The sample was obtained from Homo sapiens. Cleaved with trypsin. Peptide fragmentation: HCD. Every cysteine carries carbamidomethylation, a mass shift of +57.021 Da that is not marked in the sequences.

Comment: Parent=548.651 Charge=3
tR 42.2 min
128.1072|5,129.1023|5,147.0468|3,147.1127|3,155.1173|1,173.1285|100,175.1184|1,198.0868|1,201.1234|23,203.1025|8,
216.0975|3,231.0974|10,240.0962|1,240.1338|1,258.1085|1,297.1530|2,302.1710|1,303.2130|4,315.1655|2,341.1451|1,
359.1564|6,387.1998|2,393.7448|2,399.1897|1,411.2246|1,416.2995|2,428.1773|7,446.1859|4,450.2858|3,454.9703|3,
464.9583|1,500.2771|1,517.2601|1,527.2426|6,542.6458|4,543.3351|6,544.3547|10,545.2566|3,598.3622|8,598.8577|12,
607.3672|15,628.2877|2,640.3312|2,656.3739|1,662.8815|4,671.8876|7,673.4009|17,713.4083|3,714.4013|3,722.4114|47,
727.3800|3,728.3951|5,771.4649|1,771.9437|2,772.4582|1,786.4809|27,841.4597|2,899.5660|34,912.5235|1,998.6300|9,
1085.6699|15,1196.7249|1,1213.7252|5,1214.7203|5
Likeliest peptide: TVTEQSVIIEQLRK
How sure: secure, 99%
Elemental formula: C71H126N20O24
Bond coverage: 13 of 13
Protein: Sodium channel and clathrin linker 1 (SCLT1, Q96NL6)
Position in protein: 213-226
Neutral mass: 1642.931 Da
Matched peaks: {"147.1127": "y1", "303.2130": "y2", "416.2995": "y3", "544.3547": "y4", "673.4009": "y5", "786.4809": "y6", "393.7448": "y6²⁺", "899.5660": "y7", "450.2858": "y7²⁺", "998.6300": "y8", "1085.6699": "y9", "543.3351": "y9²⁺", "1213.7252": "y10", "607.3672": "y10²⁺", "671.8876": "y11²⁺", "722.4114": "y12²⁺", "771.9437": "y13²⁺", "201.1234": "b2", "302.1710": "b3", "129.1023": "y1-H2O", "656.3739": "y5-NH3", "598.3622": "y10-H2O²⁺", "598.8577": "y10-NH3²⁺", "662.8815": "y11-H2O²⁺", "713.4083": "y12-H2O²⁺", "628.2877": "b6-H2O", "173.1285": "a2", "542.6458": "p-H2O³⁺", "198.0868": "QS-H2O internal", "203.1025": "TE-CO internal", "216.0975": "QS internal", "231.0974": "TE internal", "240.0962": "EQ-H2O internal", "258.1085": "EQ internal", "297.1530": "QSV-H2O internal", "315.1655": "QSV internal", "341.1451": "TEQ-H2O internal", "359.1564": "TEQ internal", "446.1859": "TEQS internal", "1214.7203": "y10+i"}